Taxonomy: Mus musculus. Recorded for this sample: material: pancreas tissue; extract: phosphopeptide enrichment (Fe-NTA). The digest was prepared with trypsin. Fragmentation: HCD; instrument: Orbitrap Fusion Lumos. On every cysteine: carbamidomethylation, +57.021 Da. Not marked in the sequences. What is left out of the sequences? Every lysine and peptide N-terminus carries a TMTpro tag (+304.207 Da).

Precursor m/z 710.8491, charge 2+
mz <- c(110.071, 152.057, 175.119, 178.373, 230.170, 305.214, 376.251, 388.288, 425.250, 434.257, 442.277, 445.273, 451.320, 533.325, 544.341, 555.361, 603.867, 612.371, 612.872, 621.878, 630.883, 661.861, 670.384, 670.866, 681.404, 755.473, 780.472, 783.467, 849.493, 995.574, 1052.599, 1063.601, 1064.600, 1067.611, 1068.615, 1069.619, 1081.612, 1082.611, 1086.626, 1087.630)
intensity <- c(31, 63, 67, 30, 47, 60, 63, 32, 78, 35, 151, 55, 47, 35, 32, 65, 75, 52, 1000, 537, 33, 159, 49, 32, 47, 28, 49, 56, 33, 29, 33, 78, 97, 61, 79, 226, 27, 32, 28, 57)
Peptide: AS[+79.9663]VGS[+79.9663]LPGLR
Certainty: 99%
Formula: C49[13C]7H100N14[15N]2O22P2
Theoretical neutral mass: 1419.6849 Da
Precursor error: -0.9 ppm
Matched intensity: 22%
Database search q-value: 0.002
Residues whose order the peaks leave open: S2-S5, P7-L9
Assigned peaks: y1 (175.12), intact tag (305.21), b1 (376.25), y4-NH3 (425.25), y4 (442.28), b2-H3PO4 (445.27), b3-H3PO4 (544.34), y5 (555.36), precursor-H3PO4++ (661.86), y7-H3PO4 (681.40), y8-H3PO4 (780.47)